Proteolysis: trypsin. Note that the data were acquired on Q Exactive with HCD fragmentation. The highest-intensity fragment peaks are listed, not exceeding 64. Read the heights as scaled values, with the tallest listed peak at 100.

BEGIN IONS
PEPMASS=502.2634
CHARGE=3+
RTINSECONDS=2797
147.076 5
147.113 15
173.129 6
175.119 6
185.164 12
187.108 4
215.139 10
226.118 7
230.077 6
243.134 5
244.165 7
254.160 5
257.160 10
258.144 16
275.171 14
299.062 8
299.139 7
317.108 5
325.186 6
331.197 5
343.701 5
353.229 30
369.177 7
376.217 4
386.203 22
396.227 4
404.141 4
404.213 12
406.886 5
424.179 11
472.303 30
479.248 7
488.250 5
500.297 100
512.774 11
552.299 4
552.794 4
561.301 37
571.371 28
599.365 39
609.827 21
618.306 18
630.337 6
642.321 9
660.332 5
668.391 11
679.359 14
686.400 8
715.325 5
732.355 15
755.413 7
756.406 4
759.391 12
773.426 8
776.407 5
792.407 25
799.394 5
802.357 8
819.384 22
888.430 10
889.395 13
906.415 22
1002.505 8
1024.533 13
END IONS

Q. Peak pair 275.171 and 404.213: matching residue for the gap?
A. The match is glutamate (E): gap 129.042, residue mass 129.043.

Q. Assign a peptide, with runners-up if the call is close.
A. RPVFVSSNDVEQK - firm, 99%

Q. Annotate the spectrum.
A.
500.297: b4
599.365: b5
472.303: a4
353.229: b3
571.371: a5
819.384: y7
386.203: y3-H2O
906.415: y8
618.306: y5
258.144: y2-NH3
732.355: y6
147.113: y1
275.171: y2
889.395: y8-NH3
404.213: y3
668.391: b6-H2O
257.160: y2-H2O
686.400: b6
1002.505: b9
802.357: y7-NH3
773.426: b7
755.413: b7-H2O
230.077: int ND
317.108: int SND
343.701: b6++
254.160: b2
715.325: y6-NH3
756.406: b7-NH3
187.108: int VS
404.141: int SSND

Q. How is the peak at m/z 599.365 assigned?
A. The identity of the m/z 599.365 peak is b5: the first 5 residues (RPVFV), charge 1+.

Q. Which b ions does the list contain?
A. b2, b3, b4, b5, b6, b7 and b9.